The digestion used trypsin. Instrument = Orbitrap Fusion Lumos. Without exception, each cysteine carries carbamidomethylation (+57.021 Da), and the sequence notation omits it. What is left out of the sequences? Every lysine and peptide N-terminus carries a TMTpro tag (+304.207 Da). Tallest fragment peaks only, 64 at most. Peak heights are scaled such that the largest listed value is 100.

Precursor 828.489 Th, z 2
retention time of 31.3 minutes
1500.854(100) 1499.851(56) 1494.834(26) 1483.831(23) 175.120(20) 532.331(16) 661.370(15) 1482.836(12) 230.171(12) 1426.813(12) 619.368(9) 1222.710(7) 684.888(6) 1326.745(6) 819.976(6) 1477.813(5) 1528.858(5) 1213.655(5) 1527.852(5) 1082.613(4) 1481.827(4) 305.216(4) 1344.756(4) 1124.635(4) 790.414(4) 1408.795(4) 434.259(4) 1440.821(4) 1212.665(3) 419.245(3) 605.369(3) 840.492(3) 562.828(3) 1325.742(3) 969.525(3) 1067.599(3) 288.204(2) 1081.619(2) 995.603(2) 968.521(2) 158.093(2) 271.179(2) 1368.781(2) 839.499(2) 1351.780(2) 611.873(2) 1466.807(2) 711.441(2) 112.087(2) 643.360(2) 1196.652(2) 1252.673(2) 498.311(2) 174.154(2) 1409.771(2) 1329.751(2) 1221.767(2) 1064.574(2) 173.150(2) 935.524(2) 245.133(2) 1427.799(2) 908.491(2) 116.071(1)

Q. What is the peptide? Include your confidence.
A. EKEELMLR [firm]

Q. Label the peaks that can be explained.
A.
mz,ion
112.09,imm. R-NH3
158.09,y1-NH3
175.12,y1
271.18,y2-NH3
288.20,y2
305.22,tag ion
419.25,y3
434.26,b1
532.33,y4
562.83,b4++
619.37,b5++
643.36,y5-H2O
661.37,y5
684.89,b6++
790.41,y6
819.98,precursor-NH3++
995.60,b3
1124.64,b4
1222.71,y7
1368.78,b6

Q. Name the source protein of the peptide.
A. Ezrin (Ezr, P26040), residues 343 to 350.

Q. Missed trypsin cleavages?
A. 1 skipped, after K2.